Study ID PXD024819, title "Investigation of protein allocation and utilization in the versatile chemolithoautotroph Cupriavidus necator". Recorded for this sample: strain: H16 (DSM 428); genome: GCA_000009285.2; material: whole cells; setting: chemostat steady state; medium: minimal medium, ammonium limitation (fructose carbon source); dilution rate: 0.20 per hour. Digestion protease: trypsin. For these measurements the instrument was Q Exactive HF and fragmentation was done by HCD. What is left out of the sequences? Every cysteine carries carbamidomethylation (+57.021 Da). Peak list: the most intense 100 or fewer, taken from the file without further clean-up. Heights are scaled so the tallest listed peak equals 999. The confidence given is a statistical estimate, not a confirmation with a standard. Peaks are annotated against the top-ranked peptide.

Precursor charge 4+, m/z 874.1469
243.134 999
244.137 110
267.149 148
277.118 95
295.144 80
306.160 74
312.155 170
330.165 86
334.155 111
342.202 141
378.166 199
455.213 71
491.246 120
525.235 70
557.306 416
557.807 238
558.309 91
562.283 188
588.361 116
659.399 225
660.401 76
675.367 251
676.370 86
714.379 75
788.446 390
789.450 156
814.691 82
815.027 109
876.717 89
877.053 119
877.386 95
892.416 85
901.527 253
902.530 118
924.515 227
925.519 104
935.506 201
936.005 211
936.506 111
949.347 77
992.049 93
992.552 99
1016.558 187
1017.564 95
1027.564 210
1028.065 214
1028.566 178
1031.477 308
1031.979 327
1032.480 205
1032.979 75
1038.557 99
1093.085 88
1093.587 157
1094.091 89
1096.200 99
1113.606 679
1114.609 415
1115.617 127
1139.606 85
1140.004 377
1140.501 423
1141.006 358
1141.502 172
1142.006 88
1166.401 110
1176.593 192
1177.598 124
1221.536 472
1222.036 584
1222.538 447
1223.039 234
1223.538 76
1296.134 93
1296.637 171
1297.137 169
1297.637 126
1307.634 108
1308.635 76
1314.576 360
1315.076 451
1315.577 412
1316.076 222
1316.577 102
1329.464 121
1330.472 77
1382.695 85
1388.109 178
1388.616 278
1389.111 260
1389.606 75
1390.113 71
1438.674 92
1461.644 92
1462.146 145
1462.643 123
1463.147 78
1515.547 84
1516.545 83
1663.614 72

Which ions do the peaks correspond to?
b(2)+ 243.134, b(2)+ isotope 244.137, internal-FF-CO 267.149, internal-EF 277.118, internal-FF 295.144, internal-FW-CO 306.160, internal-EVT-H2O 312.155, internal-EVT 330.165, internal-FW 334.155, b(3)+ 342.202, internal-TEF 378.166, internal-EPDL 455.213, internal-TEFF 525.235, y(9)++ 557.306, y(9)++ isotope 557.807, y(9)++ 2nd isotope 558.309, y(4)+ 588.361, y(5)+ 659.399, y(5)+ isotope 660.401, y(6)+ 788.446, y(6)+ isotope 789.450, y(19)+++ 814.691, y(19)+++ isotope 815.027, y(20)+++ 876.717, y(20)+++ isotope 877.053, y(20)+++ 2nd isotope 877.386, y(7)+ 901.527, y(7)+ isotope 902.530, y(8)+ 1016.558, y(8)+ isotope 1017.564, y(16)++ 1031.477, y(16)++ isotope 1031.979, y(16)++ 2nd isotope 1032.480, y(16)++ 3rd isotope 1032.979, y(9)+ 1113.606, y(9)+ isotope 1114.609, y(9)+ 2nd isotope 1115.617, y(18)++ 1140.004, y(18)++ isotope 1140.501, y(18)++ 2nd isotope 1141.006, y(18)++ 3rd isotope 1141.502, y(19)++ 1221.536, y(19)++ isotope 1222.036, y(19)++ 2nd isotope 1222.538, y(19)++ 3rd isotope 1223.039, y(20)++ 1314.576, y(20)++ isotope 1315.076, y(20)++ 2nd isotope 1315.577, y(20)++ 3rd isotope 1316.076, y(21)++ 1388.109, y(21)++ isotope 1388.616, y(21)++ 2nd isotope 1389.111, y(21)++ 3rd isotope 1389.606, y(22)++ 1461.644, y(22)++ isotope 1462.146, y(22)++ 2nd isotope 1462.643, y(22)++ 3rd isotope 1463.147

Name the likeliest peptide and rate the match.
  IEVTEFFWYGCPHCYDFEPDLEAWVRK (firm)